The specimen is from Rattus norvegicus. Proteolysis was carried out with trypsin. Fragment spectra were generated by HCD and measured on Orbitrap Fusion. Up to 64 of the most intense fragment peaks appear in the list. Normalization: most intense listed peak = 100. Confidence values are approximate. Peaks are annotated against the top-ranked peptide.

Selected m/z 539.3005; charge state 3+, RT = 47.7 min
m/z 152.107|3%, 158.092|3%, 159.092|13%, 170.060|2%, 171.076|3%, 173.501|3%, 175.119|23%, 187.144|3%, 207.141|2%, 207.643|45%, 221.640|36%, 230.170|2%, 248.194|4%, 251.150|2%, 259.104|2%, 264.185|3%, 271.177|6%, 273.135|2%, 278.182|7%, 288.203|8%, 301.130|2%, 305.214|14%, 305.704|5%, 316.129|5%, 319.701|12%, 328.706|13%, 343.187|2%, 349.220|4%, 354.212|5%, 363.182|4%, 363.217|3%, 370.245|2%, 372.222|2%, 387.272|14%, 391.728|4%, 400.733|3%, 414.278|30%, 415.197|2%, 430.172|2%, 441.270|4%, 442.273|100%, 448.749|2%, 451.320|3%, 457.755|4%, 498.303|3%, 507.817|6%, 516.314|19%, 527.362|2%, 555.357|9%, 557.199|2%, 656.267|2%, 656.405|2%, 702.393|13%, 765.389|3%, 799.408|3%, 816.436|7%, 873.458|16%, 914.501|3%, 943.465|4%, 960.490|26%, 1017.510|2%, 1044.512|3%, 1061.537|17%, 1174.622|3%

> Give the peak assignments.
- y1-NH3, 158.092
- W immonium, 159.092
- y1, 175.119
- b1²⁺, 221.640
- int SGN, 259.104
- y2-NH3, 271.177
- int NW-CO, 273.135
- b2²⁺, 278.182
- y2, 288.203
- int NW, 301.130
- whole tag, 305.214
- int WE, 316.129
- b3-H2O²⁺, 319.701
- b3²⁺, 328.706
- y5-NH3²⁺, 343.187
- b4-H2O²⁺, 363.217
- y3-NH3, 370.245
- b4²⁺, 372.222
- y3, 387.272
- b5-H2O²⁺, 391.728
- b5²⁺, 400.733
- a1, 414.278
- int WEV, 415.197
- int NWE, 430.172
- b1, 442.273
- b6-H2O²⁺, 448.749
- b6²⁺, 457.755
- y4-H2O, 498.303
- y4, 516.314
- a2, 527.362
- b2, 555.357
- b3, 656.405
- y5, 702.393
- y6-NH3, 799.408
- y6, 816.436
- y7, 873.458
- b6, 914.501
- y8-NH3, 943.465
- y8, 960.490
- y9-NH3, 1044.512
- y9, 1061.537
- y10, 1174.622

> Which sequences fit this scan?
* (tmtpro)-HLTSGNWEVIR - 99%

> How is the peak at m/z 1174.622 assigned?
The ion y10 accounts for m/z 1174.622: the last 10 residues (LTSGNWEVIR), charge 1+.